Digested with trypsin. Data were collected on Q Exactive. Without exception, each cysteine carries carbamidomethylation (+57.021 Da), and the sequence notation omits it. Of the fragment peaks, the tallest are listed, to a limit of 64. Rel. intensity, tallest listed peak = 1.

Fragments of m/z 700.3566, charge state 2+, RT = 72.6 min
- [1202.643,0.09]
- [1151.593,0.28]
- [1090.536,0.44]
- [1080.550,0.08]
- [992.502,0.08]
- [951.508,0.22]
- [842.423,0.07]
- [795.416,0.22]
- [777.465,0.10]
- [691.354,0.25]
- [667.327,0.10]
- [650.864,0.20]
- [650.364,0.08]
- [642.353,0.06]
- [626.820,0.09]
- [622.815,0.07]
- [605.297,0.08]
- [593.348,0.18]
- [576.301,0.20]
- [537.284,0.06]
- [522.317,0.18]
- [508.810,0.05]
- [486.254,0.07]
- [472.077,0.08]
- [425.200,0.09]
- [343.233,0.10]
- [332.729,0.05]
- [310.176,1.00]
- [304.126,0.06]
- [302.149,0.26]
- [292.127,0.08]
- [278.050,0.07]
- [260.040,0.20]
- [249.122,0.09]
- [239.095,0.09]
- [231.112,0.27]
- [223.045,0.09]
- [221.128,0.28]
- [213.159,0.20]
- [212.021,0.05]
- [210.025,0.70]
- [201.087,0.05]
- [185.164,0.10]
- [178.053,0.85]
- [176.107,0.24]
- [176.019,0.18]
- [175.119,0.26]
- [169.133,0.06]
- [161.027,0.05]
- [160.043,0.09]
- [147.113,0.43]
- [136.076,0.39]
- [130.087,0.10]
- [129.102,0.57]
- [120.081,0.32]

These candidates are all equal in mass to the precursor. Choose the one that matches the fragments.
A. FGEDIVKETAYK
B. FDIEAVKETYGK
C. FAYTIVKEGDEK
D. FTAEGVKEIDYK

Option D. For the b and y ions, the match counts are 4 for A, 2 for B, 2 for C and 13 for D.

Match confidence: confident, 99%
Interpreted peaks:
mz,ion
120.081,immonium F
129.102,y1-H2O
130.087,y1-NH3
136.076,immonium Y
147.113,y1
201.087,internal-AE
221.128,a2
231.112,b2-H2O
249.122,b2
302.149,b3-H2O
310.176,y2
425.200,y3
486.254,internal-KEID
576.301,y10(2+)
605.297,b6
626.820,y11(2+)
667.327,y5
691.354,parent-H2O(2+)
795.416,y6
951.508,y8
1080.550,y9
1090.536,b10
1151.593,y10